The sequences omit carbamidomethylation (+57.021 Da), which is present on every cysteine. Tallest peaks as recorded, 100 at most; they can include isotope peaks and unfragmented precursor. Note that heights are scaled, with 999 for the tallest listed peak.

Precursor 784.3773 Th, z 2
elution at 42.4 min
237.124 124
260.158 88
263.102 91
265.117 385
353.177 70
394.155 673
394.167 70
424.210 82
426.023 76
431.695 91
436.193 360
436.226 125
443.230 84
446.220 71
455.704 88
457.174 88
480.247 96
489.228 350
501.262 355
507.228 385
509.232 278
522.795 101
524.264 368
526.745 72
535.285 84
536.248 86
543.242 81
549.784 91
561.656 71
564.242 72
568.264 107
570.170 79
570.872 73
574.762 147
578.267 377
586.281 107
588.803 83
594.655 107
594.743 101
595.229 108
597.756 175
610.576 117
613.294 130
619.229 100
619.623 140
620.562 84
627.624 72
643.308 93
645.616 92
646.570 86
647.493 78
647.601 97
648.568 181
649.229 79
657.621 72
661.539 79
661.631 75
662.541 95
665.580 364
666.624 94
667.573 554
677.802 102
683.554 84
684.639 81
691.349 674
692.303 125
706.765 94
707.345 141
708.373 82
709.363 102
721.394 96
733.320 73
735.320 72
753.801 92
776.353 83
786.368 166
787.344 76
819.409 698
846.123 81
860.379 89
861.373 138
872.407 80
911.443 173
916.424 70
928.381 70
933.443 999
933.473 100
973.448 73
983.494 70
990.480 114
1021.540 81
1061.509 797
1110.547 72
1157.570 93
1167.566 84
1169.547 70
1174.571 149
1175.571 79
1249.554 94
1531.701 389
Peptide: TYELQNQLAACTR
P(correct): 99%
Molecular formula: C65H106N20O23S
Mass error: -3.8 ppm
Cleavages seen: 8 of 12
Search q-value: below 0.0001
Protein match: Fibronectin type III and SPRY domain-containing protein 1 (FSD1, Q05B84)
Position in protein: 77-89
Organism: Bos taurus
Observed mass: 1566.740 Da
Order not fixed by the main ion series: T1-Y2, L4-Q5, C11-R13
Ion assignments: a2+ (237.124); b2+ (265.117); b3+ (394.155); y3+ (436.193); b4-H2O+ (489.228); y4+ (507.228); y5+ (578.267); y11-H2O++ (643.308); y6+ (691.349); y7+ (819.409); b7-NH3+ (860.379); y8-NH3+ (916.424); y8+ (933.443); b8-NH3+ (973.448); b8+ (990.480); b9+ (1061.509); y10-NH3+ (1157.570); y10+ (1174.571); y10+ M+1 (1175.571)

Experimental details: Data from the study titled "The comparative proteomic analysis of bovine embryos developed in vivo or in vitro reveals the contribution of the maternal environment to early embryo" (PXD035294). The sample originates from Bos taurus. Protease for the digest: trypsin. Measurements were performed with timsTOF as the instrument.